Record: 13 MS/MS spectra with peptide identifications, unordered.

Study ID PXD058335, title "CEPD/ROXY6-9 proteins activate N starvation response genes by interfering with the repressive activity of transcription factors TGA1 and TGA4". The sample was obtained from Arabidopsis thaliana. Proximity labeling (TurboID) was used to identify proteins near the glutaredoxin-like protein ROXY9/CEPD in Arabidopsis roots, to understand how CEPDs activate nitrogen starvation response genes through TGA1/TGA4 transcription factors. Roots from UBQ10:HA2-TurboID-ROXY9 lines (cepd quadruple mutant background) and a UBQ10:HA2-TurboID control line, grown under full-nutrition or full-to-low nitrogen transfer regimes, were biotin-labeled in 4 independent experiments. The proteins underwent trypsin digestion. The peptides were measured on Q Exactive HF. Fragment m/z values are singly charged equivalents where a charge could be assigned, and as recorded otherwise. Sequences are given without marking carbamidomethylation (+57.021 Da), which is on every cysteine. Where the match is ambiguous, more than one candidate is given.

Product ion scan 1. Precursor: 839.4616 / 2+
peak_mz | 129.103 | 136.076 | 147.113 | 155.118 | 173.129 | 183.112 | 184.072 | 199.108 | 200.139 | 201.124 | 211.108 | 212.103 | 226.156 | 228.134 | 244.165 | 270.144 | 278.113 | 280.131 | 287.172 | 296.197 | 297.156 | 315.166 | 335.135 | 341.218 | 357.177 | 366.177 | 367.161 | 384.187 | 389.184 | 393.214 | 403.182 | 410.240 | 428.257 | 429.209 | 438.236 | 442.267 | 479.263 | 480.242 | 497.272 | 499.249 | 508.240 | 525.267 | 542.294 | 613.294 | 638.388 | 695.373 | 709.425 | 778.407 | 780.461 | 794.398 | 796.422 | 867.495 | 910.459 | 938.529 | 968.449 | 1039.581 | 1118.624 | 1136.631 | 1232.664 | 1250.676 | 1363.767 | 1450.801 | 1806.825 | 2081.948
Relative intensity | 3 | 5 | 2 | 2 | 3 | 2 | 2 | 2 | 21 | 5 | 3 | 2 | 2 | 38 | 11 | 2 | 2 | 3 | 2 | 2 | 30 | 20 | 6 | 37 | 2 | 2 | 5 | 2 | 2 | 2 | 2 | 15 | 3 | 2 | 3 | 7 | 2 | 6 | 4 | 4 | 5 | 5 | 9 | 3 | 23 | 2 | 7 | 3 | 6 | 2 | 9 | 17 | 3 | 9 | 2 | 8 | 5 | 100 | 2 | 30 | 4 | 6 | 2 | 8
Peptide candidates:
1) NLSLNPTASAAPVTPPK: 99%
Calculated monoisotopic mass: 1676.9097 Da
Interpreted peaks:
ion	m/z
y1+	147.113
y2+	244.165
y3+	341.218
y4+	442.267
y6+	638.388
y7+	709.425
y8+	780.461
y9+	867.495
y10+	938.529
y11+	1039.581
y12+	1136.631
y13+	1250.676
y14+	1363.767
y15+	1450.801
b2+	228.134
b3+	315.166
b5+	542.294
y1-H2O+	129.103
y2-H2O+	226.156
y12-H2O+	1118.624
y13-H2O+	1232.664
b2-NH3+	211.108
b3-H2O+	297.156
b4-H2O+	410.240
b5-NH3+	525.267
b8-NH3+	794.398
a2+	200.139
a3+	287.172
int LS-CO	173.129
int LS-H2O	183.112
int PT	199.108
int LS	201.124
int NP	212.103
int PTA	270.144
int PTAS	357.177
int NPTA	384.187
int PTASAA	499.249

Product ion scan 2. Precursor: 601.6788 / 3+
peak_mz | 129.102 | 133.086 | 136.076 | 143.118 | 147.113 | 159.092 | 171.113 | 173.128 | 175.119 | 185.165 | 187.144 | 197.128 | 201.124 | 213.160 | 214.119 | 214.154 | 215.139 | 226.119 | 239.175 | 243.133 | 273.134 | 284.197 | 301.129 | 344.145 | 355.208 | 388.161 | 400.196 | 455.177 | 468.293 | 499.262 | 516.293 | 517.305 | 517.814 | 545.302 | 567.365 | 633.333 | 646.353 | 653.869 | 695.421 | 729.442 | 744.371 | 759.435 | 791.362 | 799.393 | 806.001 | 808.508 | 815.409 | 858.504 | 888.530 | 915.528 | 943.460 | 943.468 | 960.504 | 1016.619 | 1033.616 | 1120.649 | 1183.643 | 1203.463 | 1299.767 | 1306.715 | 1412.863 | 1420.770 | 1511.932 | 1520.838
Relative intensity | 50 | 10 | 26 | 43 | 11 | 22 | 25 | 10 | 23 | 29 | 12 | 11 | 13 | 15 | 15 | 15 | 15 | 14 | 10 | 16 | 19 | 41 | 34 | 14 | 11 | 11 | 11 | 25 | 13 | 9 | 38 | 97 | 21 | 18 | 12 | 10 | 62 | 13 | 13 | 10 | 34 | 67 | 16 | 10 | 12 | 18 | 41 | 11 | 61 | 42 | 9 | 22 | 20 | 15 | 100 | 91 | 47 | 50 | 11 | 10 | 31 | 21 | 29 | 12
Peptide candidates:
1) GLIVNWSPQLQVLAHK: 99%
Calculated monoisotopic mass: 1802.0203 Da
Interpreted peaks:
ion	m/z
y1+	147.113
y3+	355.208
y4+	468.293
y5+	567.365
y6+	695.421
y7+	808.508
y9+	1033.616
y10+	1120.649
y11++	653.869
y12+	1420.770
b2+	171.113
b3+	284.197
y1-H2O+	129.102
a2+	143.118
int NWS	388.161
int VNW	400.196
immonium W	159.092

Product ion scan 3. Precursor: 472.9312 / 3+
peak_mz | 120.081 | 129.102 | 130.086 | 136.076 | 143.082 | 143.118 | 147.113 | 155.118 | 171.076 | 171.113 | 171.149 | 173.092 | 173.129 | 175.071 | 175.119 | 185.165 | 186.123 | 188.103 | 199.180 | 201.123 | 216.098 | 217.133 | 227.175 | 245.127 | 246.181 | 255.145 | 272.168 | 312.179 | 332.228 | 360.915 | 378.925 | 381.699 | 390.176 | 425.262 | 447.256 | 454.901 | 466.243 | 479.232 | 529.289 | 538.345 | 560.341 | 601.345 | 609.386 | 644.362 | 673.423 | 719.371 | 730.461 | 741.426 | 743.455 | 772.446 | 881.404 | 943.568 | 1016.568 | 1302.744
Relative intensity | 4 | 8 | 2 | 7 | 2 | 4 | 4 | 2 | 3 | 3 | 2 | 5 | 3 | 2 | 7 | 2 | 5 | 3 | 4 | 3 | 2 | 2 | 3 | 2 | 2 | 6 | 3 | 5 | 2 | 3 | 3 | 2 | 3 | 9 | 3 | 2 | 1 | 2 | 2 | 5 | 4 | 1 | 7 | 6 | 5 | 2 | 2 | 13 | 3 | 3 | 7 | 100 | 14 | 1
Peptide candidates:
1) NTGKPFYAILHR: 99%
Calculated monoisotopic mass: 1415.7674 Da
Interpreted peaks:
ion	m/z
y1+	175.119
y2+	312.179
y3+	425.262
y4+	538.345
y5+	609.386
y6+	772.446
y8+	1016.568
y10++	601.345
b2+	216.098
a2+	188.103
a3+	245.127
int PFYA	479.232
immonium F	120.081
immonium Y	136.076

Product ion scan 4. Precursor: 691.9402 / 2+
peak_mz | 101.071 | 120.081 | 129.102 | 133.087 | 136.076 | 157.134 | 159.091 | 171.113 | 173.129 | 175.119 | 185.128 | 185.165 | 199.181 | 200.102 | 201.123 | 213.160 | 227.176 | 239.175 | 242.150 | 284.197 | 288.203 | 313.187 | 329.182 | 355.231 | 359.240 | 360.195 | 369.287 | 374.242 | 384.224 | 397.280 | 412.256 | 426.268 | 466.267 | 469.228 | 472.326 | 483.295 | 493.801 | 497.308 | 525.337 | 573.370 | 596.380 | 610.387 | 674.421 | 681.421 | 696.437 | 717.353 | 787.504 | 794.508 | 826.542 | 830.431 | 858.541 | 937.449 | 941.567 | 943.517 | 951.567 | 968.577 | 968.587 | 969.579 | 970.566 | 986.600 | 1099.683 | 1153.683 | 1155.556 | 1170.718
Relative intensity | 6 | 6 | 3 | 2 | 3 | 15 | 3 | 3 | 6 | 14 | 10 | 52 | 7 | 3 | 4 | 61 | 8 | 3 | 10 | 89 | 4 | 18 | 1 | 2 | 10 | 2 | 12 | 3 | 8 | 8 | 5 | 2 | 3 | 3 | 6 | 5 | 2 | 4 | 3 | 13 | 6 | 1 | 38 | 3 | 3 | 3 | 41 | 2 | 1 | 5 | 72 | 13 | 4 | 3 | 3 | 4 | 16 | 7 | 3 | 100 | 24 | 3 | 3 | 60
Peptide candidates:
1) IVAIQALTTIAIR: 99%
Calculated monoisotopic mass: 1381.8657 Da
Interpreted peaks:
ion	m/z
y1+	175.119
y2+	288.203
y3+	359.240
y4+	472.326
y5+	573.370
y6+	674.421
y7+	787.504
y8+	858.541
y9+	986.600
y9++	493.801
y10+	1099.683
y11+	1170.718
b2+	213.160
b3+	284.197
b4+	397.280
b5+	525.337
b6+	596.380
y9-H2O+	968.587
y9-NH3+	969.579
y11-NH3+	1153.683
a2+	185.165
a4+	369.287
int AI-CO	157.134
int VA	171.113
int AI	185.128
int QA	200.102
int IQ	242.150
int AIQ	313.187
int AIQA	384.224
int VAIQ	412.256
int IQAL	426.268
immonium Q	101.071

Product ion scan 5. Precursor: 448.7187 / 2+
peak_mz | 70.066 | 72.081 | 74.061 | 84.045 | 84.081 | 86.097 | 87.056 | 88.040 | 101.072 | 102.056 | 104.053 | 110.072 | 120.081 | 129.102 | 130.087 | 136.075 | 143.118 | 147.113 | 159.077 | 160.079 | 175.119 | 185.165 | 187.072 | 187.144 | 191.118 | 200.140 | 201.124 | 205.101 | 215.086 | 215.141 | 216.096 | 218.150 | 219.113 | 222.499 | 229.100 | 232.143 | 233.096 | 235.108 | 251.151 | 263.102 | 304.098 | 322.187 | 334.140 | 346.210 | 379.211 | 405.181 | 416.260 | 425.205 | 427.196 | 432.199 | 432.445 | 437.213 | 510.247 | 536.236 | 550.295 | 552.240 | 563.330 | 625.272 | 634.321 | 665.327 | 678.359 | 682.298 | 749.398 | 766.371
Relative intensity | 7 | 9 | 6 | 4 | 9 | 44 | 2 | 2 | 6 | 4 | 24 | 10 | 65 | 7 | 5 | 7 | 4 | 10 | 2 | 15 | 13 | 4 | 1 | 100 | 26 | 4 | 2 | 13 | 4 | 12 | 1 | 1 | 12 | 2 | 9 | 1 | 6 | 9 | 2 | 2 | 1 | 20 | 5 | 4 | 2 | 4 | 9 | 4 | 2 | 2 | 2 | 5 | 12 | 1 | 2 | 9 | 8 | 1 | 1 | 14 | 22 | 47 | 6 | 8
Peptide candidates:
1) TLGDMFGR: 99%
Calculated monoisotopic mass: 895.4222 Da
Interpreted peaks:
ion	m/z
y1+	175.119
y2+	232.143
y3+	379.211
y4+	510.247
y5+	625.272
y6+	682.298
b2+	215.141
a1+	74.061
a2+	187.144
int GDM	304.098
immonium L/I	86.097
immonium D	88.040
immonium M	104.053
immonium F	120.081

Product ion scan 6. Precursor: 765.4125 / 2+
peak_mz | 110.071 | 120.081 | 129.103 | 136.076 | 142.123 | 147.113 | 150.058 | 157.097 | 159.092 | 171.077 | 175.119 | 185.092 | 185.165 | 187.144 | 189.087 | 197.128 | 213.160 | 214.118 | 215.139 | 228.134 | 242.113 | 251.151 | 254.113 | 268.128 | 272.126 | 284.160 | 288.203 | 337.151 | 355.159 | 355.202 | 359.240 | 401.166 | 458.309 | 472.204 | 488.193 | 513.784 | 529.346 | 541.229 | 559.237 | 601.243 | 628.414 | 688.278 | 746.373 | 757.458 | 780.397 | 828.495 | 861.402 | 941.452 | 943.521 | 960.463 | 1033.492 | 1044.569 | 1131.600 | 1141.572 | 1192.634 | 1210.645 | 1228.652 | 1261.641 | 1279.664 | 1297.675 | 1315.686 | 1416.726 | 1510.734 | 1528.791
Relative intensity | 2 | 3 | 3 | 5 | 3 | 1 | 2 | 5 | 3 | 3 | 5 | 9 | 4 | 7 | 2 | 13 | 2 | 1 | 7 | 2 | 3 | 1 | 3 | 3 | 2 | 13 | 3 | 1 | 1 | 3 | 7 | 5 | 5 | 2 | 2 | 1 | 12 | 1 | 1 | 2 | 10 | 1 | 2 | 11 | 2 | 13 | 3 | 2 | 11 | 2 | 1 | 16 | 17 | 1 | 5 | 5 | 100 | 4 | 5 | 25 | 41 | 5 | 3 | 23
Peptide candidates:
1) ITSPSTDAEVAVALR: 99%
Calculated monoisotopic mass: 1528.8097 Da
Interpreted peaks:
ion	m/z
y1+	175.119
y2+	288.203
y3+	359.240
y4+	458.309
y5+	529.346
y6+	628.414
y7+	757.458
y8+	828.495
y9+	943.521
y10+	1044.569
y11+	1131.600
y12+	1228.652
y13+	1315.686
y14+	1416.726
b2+	215.139
y10-H2O++	513.784
y12-H2O+	1210.645
y13-H2O+	1297.675
b2-H2O+	197.128
b3-H2O+	284.160
a2+	187.144
int SP-CO	157.097
int TS-H2O	171.077
int SP	185.092
int TS	189.087
int SPS-H2O	254.113
int SPS	272.126
int PSTD	401.166
int PSTDA	472.204
int PSTDAE	601.243

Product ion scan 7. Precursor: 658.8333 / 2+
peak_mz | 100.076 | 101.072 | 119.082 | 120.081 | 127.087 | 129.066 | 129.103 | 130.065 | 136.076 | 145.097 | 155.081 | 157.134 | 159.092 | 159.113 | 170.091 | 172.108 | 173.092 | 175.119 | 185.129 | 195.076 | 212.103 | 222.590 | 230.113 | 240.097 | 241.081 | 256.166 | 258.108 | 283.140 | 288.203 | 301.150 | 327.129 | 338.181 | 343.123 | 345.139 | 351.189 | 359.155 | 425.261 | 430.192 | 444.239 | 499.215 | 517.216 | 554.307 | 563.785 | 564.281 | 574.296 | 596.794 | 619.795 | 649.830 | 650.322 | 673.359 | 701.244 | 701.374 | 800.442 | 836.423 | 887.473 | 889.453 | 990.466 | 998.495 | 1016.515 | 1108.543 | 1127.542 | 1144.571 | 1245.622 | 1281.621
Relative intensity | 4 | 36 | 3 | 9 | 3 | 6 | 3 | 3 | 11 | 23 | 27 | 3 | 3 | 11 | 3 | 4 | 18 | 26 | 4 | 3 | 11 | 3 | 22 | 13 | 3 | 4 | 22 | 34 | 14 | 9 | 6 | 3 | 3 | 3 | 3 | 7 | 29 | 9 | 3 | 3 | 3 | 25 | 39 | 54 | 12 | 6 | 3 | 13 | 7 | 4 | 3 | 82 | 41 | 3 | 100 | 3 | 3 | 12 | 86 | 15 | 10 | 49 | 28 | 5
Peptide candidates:
1) ATQESVFEHLR: 99%
Calculated monoisotopic mass: 1315.6521 Da
Interpreted peaks:
ion	m/z
y1+	175.119
y2+	288.203
y3+	425.261
y4+	554.307
y5+	701.374
y5++	351.189
y6+	800.442
y7+	887.473
y7++	444.239
y8+	1016.515
y9+	1144.571
y10+	1245.622
b2+	173.092
b3+	301.150
b4+	430.192
y8-H2O+	998.495
y9-NH3+	1127.542
y9-H2O++	563.785
y9-NH3++	564.281
b2-H2O+	155.081
b3-H2O+	283.140
b5-H2O+	499.215
a2+	145.097
prec-H2O++	649.830
prec-NH3++	650.322
int TQ-H2O	212.103
int TQ	230.113
int QE-H2O	240.097
int QE	258.108
int QES-H2O	327.129
int QES	345.139
int TQE	359.155
immonium Q	101.072
immonium F	120.081

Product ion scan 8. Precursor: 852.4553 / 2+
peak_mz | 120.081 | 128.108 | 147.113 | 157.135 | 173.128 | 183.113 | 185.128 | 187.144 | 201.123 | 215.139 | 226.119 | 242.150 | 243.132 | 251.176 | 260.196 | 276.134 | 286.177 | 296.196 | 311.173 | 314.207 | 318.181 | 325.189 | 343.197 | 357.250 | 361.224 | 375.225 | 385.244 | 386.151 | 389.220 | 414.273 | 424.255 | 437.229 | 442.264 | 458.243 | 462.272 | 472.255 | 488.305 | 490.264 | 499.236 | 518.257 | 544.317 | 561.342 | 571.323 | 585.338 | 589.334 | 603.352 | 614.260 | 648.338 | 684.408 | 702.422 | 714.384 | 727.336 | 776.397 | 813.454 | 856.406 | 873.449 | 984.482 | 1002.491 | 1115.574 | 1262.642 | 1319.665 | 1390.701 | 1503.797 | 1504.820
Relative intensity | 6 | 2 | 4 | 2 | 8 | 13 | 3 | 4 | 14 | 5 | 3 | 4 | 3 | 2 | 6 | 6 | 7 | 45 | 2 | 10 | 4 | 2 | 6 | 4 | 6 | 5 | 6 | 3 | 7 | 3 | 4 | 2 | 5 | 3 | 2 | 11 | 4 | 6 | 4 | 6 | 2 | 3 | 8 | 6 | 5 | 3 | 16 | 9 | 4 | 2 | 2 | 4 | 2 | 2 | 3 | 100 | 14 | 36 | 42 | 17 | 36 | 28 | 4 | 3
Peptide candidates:
1) VTLAGFLEPQCLDLK: 99%
Calculated monoisotopic mass: 1702.8964 Da
Interpreted peaks:
ion	m/z
y1+	147.113
y2+	260.196
y3+	375.225
y4+	488.305
y5+	648.338
y6+	776.397
y7+	873.449
y7++	437.229
y8+	1002.491
y9+	1115.574
y10+	1262.642
y11+	1319.665
y12+	1390.701
y13+	1503.797
b2+	201.123
b3+	314.207
b4+	385.244
b5+	442.264
b6+	589.334
b7+	702.422
y8-H2O+	984.482
b2-H2O+	183.113
b3-H2O+	296.196
b5-H2O+	424.255
b6-H2O+	571.323
b7-H2O+	684.408
b8-H2O+	813.454
a2+	173.128
a4+	357.250
a5+	414.273
a6+	561.342
int LA-CO	157.135
int LA	185.128
int TL-CO	187.144
int TL	215.139
int PQ	226.119
int LAG	242.150
int LE	243.132
int AGF	276.134
int TLA	286.177
int GFL	318.181
int TLAG	343.197
int PQC	386.151
int LAGF	389.220
int PQCL	499.236
int PQCLD	614.260
immonium F	120.081

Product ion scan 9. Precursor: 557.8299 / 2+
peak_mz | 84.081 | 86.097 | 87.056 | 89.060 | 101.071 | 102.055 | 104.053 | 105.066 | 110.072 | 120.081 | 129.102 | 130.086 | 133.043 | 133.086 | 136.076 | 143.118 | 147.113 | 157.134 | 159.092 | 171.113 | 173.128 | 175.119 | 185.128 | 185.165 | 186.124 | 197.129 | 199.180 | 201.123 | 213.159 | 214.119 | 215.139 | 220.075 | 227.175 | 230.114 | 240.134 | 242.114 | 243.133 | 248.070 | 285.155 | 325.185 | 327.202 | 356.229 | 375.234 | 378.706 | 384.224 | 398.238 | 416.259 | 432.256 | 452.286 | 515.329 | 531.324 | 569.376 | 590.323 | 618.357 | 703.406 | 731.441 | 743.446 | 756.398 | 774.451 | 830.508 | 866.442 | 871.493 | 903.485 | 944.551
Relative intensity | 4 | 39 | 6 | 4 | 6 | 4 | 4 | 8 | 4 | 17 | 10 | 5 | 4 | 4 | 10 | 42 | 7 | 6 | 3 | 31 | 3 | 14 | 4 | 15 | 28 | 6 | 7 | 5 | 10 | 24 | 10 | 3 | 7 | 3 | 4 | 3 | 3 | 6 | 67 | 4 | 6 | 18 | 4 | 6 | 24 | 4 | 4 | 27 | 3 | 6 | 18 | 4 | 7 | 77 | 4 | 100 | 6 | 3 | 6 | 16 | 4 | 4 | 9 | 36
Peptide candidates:
1) AVNVLSVGSIR: 99%
Calculated monoisotopic mass: 1113.6506 Da
Interpreted peaks:
ion	m/z
y1+	175.119
y3+	375.234
y4+	432.256
y5+	531.324
y6+	618.357
y7+	731.441
y8+	830.508
y9+	944.551
b2+	171.113
b3+	285.155
b4+	384.224
a2+	143.118
a4+	356.229
int LS-CO	173.128
int VL-CO	185.165
int VN-CO	186.124
int LS	201.123
int VL	213.159
int VN	214.119
int NVL	327.202
immonium L/I	86.097
immonium N	87.056

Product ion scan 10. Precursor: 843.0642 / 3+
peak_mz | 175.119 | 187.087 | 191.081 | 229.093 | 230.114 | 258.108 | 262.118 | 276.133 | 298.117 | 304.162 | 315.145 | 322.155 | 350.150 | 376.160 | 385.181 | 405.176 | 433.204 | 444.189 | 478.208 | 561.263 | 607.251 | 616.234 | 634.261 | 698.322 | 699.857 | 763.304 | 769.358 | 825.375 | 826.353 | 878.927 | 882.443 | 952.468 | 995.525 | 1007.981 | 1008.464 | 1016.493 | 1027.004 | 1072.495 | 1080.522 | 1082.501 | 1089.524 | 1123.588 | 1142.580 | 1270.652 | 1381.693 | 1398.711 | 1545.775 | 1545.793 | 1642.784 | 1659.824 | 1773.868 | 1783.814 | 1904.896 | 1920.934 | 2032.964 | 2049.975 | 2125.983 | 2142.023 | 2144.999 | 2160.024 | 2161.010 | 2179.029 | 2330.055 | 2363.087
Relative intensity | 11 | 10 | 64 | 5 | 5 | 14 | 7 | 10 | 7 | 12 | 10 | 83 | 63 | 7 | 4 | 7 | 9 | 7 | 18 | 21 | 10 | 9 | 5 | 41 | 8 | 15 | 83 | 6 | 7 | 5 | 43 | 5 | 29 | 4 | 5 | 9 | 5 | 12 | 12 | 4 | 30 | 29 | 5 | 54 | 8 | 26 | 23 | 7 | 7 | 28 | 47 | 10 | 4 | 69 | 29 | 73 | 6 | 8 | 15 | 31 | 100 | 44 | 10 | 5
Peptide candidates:
1) YWQEFNNFQFQLIAHQEER: 99%
Calculated monoisotopic mass: 2526.1717 Da
Interpreted peaks:
ion	m/z
y1+	175.119
y2+	304.162
y3+	433.204
y4+	561.263
y5+	698.322
y6+	769.358
y6++	385.181
y7+	882.443
y8+	995.525
y9+	1123.588
y10+	1270.652
y11+	1398.711
y11++	699.857
y12+	1545.775
y13+	1659.824
y14+	1773.868
y15+	1920.934
y16+	2049.975
y17++	1089.524
b2+	350.150
b3+	478.208
b4+	607.251
y11-NH3+	1381.693
y13-NH3+	1642.784
y14-NH3++	878.927
y16-NH3+	2032.964
y16-H2O++	1016.493
y17-H2O+	2160.024
y17-NH3+	2161.010
y17-H2O++	1080.522
a2+	322.155
int NN	229.093
int QE-CO	230.114
int QE	258.108
int FN	262.118
int FQ	276.133
int WQ	315.145
int FNN	376.160
int QEF	405.176
int WQE	444.189

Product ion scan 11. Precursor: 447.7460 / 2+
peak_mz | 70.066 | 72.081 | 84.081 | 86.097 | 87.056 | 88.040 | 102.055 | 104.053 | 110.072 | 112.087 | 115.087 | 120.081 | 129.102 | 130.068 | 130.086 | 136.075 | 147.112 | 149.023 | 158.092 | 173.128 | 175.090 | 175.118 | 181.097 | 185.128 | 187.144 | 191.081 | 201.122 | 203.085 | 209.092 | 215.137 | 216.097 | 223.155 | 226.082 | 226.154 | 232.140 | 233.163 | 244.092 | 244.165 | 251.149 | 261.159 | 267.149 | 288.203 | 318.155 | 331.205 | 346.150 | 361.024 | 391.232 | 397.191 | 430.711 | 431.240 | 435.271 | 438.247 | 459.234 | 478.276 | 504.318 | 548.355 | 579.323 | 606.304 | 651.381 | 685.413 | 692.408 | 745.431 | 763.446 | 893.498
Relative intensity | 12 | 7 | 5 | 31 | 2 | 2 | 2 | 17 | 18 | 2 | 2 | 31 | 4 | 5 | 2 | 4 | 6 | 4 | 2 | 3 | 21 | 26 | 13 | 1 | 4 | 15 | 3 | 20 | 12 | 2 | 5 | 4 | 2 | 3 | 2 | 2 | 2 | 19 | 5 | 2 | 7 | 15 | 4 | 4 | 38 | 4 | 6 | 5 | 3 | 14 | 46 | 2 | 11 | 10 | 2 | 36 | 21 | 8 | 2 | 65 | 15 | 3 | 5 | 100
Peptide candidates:
1) MALTFVGR: 99%
Calculated monoisotopic mass: 893.4793 Da
Interpreted peaks:
ion	m/z
y1+	175.118
y2+	232.140
y3+	331.205
y4+	478.276
y5+	579.323
y6+	692.408
y7+	763.446
b2+	203.085
y1-NH3+	158.092
y7-H2O+	745.431
a2+	175.090
immonium V	72.081
immonium L/I	86.097
immonium M	104.053
immonium R-NH3	112.087
immonium F	120.081

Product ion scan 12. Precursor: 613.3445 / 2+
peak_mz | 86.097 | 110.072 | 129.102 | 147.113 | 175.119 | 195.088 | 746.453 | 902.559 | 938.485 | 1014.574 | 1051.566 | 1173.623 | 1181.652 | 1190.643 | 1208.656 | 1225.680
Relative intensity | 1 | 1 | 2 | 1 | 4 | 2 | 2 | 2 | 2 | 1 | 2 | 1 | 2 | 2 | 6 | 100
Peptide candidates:
1) GHERPLTFLR: 90%
Calculated monoisotopic mass: 1224.6727 Da
Interpreted peaks:
ion	m/z
y1+	175.119
y6+	746.453
y7+	902.559
b2+	195.088
b8+	938.485
b9+	1051.566
y8-NH3+	1014.574
prec+	1225.680
immonium L/I	86.097
immonium H	110.072

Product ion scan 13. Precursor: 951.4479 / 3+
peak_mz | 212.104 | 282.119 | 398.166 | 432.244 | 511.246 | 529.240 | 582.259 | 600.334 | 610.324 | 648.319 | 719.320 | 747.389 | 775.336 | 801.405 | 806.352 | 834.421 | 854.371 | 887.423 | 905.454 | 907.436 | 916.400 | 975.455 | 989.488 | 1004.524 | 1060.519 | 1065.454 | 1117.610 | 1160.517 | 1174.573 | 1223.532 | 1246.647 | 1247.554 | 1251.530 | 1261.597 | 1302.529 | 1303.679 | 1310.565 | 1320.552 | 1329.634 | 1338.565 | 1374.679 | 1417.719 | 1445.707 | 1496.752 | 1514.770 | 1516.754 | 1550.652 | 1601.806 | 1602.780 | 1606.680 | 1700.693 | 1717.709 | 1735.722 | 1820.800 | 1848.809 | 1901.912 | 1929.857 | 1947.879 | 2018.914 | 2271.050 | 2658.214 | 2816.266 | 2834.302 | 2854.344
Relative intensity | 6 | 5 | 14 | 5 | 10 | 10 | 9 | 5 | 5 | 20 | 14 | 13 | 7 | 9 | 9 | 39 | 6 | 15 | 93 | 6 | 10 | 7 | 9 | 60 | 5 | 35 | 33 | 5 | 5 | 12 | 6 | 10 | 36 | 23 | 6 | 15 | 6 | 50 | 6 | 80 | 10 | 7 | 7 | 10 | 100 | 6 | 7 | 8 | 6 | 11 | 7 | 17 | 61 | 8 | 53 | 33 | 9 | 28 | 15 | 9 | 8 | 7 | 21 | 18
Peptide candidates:
1) GHSSNVHSVCWSPNGELVASVSEDAVK: 99%
Calculated monoisotopic mass: 2851.3195 Da
Interpreted peaks:
ion	m/z
y4+	432.244
y6+	648.319
y7+	747.389
y8+	834.421
y9+	905.454
y10+	1004.524
y11+	1117.610
y12+	1246.647
y13+	1303.679
y14+	1417.719
y15+	1514.770
y16+	1601.806
y16++	801.405
y21+	2271.050
y25++	1329.634
b3+	282.119
b6+	582.259
b7+	719.320
b8+	806.352
b10+	1065.454
b11+	1251.530
b12+	1338.565
b14++	775.336
b15+	1606.680
b16+	1735.722
b17+	1848.809
b18+	1947.879
b19+	2018.914
y15-H2O+	1496.752
b12-H2O+	1320.552
b16-H2O+	1717.709
b17-NH3++	916.400
b18-H2O+	1929.857
a11+	1223.532
a12+	1310.565
int PN	212.104
int PNGE	398.166
int PNGELV	610.324